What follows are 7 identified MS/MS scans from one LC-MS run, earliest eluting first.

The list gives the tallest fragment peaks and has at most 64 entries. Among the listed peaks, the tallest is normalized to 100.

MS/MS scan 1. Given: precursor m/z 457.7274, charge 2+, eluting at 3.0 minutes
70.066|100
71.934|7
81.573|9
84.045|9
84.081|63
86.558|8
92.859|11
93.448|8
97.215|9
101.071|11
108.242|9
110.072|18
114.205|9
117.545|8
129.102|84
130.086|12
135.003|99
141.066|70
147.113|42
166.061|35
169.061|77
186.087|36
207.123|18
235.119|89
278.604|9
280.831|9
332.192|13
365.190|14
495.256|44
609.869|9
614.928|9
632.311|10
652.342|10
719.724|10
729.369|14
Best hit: ANPHYGQK
Reliability: probable, 90%
Lower-ranked matches: none close
Peaks accounted for:
70.07: imm P
129.10: y1-H2O
169.06: b2-NH3
84.08: imm K-NH3
495.26: y4
147.11: y1
186.09: b2
110.07: imm H
365.19: y6²⁺
729.37: y6
332.19: y3
130.09: y1-NH3
101.07: imm Q
632.31: y5
84.05: imm Q-NH3

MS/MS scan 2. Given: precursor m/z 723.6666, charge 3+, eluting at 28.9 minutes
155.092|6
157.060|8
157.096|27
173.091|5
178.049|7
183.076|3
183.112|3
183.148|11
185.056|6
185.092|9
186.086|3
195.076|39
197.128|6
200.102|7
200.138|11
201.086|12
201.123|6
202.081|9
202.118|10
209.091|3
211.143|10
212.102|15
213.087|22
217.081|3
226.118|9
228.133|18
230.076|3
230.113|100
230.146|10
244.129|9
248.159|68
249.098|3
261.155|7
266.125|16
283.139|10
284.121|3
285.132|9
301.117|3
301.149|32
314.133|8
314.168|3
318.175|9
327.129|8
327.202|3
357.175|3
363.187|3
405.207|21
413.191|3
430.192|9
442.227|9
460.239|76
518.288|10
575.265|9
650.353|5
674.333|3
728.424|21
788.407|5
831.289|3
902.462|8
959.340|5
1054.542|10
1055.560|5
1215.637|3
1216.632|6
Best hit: GVSNDDDFHQPNDPLLSGNK
Reliability: probable, 90%
Lower-ranked matches: none close
Peaks accounted for:
301.15: y3-NH3
157.10: b2
405.21: y4
728.42: y7
518.29: y5
1054.54: y10
226.12: b3-H2O
318.18: y3
244.13: b3
261.16: y2

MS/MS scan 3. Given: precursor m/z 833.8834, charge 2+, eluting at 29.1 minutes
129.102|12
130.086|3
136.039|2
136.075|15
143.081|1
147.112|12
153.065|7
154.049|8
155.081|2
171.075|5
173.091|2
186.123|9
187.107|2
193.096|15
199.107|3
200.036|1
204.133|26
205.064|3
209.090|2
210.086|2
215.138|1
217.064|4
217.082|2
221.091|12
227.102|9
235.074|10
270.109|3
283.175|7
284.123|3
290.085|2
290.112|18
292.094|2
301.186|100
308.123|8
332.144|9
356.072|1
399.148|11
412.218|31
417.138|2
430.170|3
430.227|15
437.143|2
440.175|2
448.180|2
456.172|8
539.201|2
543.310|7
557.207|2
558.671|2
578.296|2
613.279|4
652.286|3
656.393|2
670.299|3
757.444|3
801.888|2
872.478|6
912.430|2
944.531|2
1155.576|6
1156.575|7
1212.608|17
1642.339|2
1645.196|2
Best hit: GYSM[Oxidation]GPDADTLIEPGK
Reliability: confident, 99%
Lower-ranked matches: none close
Peaks accounted for:
301.19: y3
412.22: y4-H2O
204.13: y2
290.11: b3-H2O
1212.61: y12
430.23: y4
193.10: a2
136.08: imm Y
129.10: y1-H2O
221.09: b2
147.11: y1
399.15: PDAD internal
235.07: SM[Oxidation] internal
186.12: y2-H2O
227.10: EP internal
308.12: b3
1156.58: y11 M+1
543.31: y5
283.18: y3-H2O
1155.58: y11
217.06: SM[Oxidation]-H2O internal
613.28: PDADTL internal
270.11: GPD internal
130.09: y1-NH3
757.44: y7
199.11: EP-CO internal
284.12: PDA internal
205.06: M[Oxidation]G internal
578.30: y11²⁺
656.39: y6
448.18: b5-CH4SO
292.09: SM[Oxidation]G internal
217.08: DT internal
155.08: GP internal
187.11: y2-NH3
437.14: b4-H2O
209.09: EP-H2O internal
215.14: TL internal

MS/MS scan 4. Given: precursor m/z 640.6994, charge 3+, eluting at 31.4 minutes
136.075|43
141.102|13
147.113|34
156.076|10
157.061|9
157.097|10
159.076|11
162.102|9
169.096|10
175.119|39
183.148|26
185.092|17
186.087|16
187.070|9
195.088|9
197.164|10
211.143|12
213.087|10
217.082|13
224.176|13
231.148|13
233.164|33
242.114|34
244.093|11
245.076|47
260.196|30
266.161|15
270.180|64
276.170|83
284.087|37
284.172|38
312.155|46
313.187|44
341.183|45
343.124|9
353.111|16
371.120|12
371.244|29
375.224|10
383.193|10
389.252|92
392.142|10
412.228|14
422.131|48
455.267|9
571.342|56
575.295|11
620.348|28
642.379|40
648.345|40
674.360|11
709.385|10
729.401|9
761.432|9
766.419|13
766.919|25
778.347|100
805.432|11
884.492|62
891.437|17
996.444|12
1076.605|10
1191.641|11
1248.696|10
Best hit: FKLPSGVIGHPIVYQHK
Reliability: confident, 99%
Lower-ranked matches: none close
Peaks accounted for:
389.25: b3
276.17: b2
270.18: GVI internal
884.49: y7
341.18: PSGV internal
136.08: imm Y
284.17: y2
147.11: y1
242.11: PSG internal
371.24: b3-H2O
266.16: y2-H2O
412.23: y3
766.42: y14²⁺
575.30: y4
1191.64: y10
674.36: y5
709.39: y13-NH3²⁺

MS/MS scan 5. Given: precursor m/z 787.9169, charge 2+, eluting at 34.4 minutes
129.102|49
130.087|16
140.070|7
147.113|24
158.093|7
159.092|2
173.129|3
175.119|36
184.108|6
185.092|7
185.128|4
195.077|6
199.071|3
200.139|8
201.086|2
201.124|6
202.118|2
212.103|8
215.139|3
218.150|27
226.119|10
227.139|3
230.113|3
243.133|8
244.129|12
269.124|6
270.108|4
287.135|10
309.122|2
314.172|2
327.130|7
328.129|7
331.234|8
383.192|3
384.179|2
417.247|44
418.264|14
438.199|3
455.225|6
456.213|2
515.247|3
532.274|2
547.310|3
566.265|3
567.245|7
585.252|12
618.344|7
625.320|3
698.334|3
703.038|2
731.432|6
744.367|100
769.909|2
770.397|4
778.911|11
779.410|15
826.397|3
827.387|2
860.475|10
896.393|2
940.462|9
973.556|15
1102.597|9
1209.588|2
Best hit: QTDKELELAESLAK
Reliability: confident, 99%
Lower-ranked matches: none close
Peaks accounted for:
129.10: y1-H2O
218.15: y2
147.11: y1
130.09: y1-NH3
779.41: p-NH3²⁺
973.56: y9
418.26: y4
585.25: b5-NH3
778.91: p-H2O²⁺
860.48: y8
940.46: b8-NH3
1102.60: y10
331.23: y3
200.14: y2-H2O
212.10: b2-H2O
618.34: y6
327.13: b3-H2O
731.43: y7
201.12: y2-NH3
455.23: b4-H2O
698.33: b6-NH3
547.31: y5
230.11: b2
826.40: b7-H2O
314.17: ELA internal
456.21: b4-NH3
202.12: a2

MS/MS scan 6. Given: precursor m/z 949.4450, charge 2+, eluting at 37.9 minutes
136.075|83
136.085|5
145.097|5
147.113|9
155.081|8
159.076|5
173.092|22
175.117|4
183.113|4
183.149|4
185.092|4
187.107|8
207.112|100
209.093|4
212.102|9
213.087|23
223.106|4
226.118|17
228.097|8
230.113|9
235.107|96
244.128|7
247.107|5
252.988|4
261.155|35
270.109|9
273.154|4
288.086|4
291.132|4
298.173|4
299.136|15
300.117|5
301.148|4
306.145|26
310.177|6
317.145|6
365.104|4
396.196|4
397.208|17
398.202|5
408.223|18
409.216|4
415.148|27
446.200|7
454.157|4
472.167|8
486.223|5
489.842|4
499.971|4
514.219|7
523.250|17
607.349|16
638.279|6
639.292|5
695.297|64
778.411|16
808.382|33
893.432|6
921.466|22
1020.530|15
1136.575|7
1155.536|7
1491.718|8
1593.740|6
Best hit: AYATGPDSDVLIGDDFNK
Reliability: confident, 99%
Lower-ranked matches: none close
Peaks accounted for:
207.11: a2
235.11: b2
136.08: imm Y
695.30: y6
261.16: y2
808.38: y7
415.15: PDSD internal
306.15: b3
213.09: PD internal
921.47: y8
173.09: AT internal
408.22: y3
523.25: y4
1020.53: y9
147.11: y1
212.10: ATG-H2O internal
270.11: GPD internal
230.11: ATG internal
155.08: GP internal
244.13: y2-NH3
446.20: b5-H2O
638.28: y5
145.10: AT-CO internal
300.12: PDS internal
159.08: TG internal
185.09: PD-CO internal

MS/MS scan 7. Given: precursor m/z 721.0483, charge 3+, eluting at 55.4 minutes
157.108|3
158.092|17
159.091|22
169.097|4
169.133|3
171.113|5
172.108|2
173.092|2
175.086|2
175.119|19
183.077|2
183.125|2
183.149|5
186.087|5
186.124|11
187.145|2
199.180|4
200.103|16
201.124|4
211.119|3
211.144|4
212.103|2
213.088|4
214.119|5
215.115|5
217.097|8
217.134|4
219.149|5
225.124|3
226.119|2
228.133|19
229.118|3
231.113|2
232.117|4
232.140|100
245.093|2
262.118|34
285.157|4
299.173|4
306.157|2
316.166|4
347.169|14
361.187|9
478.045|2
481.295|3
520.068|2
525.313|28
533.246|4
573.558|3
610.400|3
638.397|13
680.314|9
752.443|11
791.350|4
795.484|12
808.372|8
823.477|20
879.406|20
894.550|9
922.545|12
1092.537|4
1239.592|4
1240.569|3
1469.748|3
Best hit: RAPTVLNAVFNVAQFWDGR
Reliability: confident, 99%
Lower-ranked matches: none close
Peaks accounted for:
232.14: y2
262.12: FN internal
525.31: b5
159.09: imm W
879.41: y7
823.48: b8
228.13: LN internal
175.12: y1
158.09: y1-NH3
200.10: AQ internal
347.17: y3
638.40: b6
795.48: a8
922.55: b9
186.12: NV-CO internal
752.44: b7
894.55: a9
361.19: VFN internal
680.31: y5
808.37: y6
171.11: AV internal
214.12: NV internal
215.12: y2-NH3
186.09: NA internal
169.10: AP internal
533.25: y4
791.35: y6-NH3
285.16: NAV internal
299.17: LNA internal
1239.59: y10
201.12: TV internal
211.12: b2-NH3
610.40: a6
157.11: y1-H2O
172.11: AQ-CO internal

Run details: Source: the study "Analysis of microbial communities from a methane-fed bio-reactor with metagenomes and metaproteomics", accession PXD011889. Experimental condition: organism: bioreactor microbial community (Methylocystis, Pseudoxanthomonas, Meiothermus); treatment: methane with selenate as electron acceptor. The digestion used trypsin. Instrument and fragmentation method: Q Exactive Plus, HCD.